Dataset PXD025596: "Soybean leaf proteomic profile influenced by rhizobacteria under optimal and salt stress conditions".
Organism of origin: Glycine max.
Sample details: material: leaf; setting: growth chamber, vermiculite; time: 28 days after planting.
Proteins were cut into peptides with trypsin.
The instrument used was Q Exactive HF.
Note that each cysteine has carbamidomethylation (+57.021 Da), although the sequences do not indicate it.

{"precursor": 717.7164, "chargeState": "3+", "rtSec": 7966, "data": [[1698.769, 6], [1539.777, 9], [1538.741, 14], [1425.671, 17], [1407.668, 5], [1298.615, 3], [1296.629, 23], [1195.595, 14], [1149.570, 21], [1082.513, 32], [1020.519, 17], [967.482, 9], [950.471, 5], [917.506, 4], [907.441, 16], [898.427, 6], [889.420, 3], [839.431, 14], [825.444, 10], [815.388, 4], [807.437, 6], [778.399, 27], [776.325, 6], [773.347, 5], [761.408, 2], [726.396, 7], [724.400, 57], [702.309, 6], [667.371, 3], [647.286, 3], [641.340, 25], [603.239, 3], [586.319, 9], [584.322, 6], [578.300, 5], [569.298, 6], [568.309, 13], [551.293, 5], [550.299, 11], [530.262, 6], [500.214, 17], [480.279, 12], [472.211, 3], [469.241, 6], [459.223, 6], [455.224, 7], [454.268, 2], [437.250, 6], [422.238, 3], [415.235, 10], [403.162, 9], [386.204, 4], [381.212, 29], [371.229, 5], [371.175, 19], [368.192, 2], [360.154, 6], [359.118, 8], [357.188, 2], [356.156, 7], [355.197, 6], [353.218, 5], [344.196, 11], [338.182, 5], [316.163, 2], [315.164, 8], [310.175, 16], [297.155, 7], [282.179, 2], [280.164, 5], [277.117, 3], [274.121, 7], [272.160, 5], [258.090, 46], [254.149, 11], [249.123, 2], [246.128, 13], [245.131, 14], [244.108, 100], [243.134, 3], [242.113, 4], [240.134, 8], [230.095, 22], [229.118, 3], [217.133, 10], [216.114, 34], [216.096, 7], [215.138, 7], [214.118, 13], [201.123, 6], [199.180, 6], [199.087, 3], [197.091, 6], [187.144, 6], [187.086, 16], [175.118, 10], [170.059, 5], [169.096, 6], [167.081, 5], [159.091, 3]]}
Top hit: VNTASIVGTLIDQDPFVAYK [firm, 99%]
Modified residues: none; Formula: C98H155N23O31; Monoisotopic mass: 2150.1259 Da; Intensity explained: 31%; Backbone bonds with an ion: 12 of 19; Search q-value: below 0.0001; Residues whose order the peaks leave open: V1-N2, S5-I6, V7-L10, P15-F16, Y19-K20
Assigned peaks: 724.400 is y6; 1082.513 is y9; 381.212 is y3; 310.175 is y2; 839.431 is y7; 1195.595 is y10; 568.309 is b6-H2O; 214.118 is b2; 480.279 is y4; 344.196 is internal PFV; 254.149 is internal ASI-H2O; 825.444 is b9-H2O; 415.235 is internal PFVA; 967.482 is y8; 586.319 is b6; 315.164 is b3; 359.118 is internal DQD; 297.155 is b3-H2O; 455.224 is b5-H2O; 459.223 is internal DPFV; 360.154 is internal DPF; 197.091 is b2-NH3; 371.229 is internal ASIV; 272.160 is internal ASI; 386.204 is b4; 667.371 is b7-H2O; 368.192 is b4-H2O
Further peaks fit a co-eluting peptide: GWIPCLEFELEHGFVYR, 3+, precursor 718.02. Ions: 175.118 is y1; 244.108 is b2; 338.182 is y2; 357.188 is b3; 437.250 is y3; 641.340 is y5; 778.399 is y6; 907.441 is y7; 1020.519 is y8; 1149.570 is y9; 1296.629 is y10; 1425.671 is y11